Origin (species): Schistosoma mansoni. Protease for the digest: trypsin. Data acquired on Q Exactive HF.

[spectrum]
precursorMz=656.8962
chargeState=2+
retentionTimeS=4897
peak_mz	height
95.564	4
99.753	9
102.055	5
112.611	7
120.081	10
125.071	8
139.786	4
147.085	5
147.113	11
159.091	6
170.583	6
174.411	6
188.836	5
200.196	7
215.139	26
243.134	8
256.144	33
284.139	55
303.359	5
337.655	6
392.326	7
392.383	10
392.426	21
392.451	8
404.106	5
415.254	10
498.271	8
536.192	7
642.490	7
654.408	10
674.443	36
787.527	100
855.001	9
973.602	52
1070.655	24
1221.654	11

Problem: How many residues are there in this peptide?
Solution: It has 11 residues.

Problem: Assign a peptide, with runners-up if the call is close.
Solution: LEPWITSLLLK
Assignment confidence: very strong

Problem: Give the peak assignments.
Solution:
102.055	immonium E
147.113	y(1)
159.091	immonium W
215.139	a(2)
243.134	b(2)
256.144	internal PW-CO
284.139	internal PW
415.254	internal ITSL
498.271	internal PWIT
674.443	y(6)
787.527	y(7)
973.602	y(8)
1070.655	y(9)

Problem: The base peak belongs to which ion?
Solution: The ion y(7) accounts for m/z 787.527: the last 7 residues (ITSLLLK), charge 1+.

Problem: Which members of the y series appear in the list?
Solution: y1, y6, y7, y8 and y9.

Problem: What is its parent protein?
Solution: Putative soluble NSF attachment protein (SNAP) (A0A3Q0KGK8), residues 271 to 281.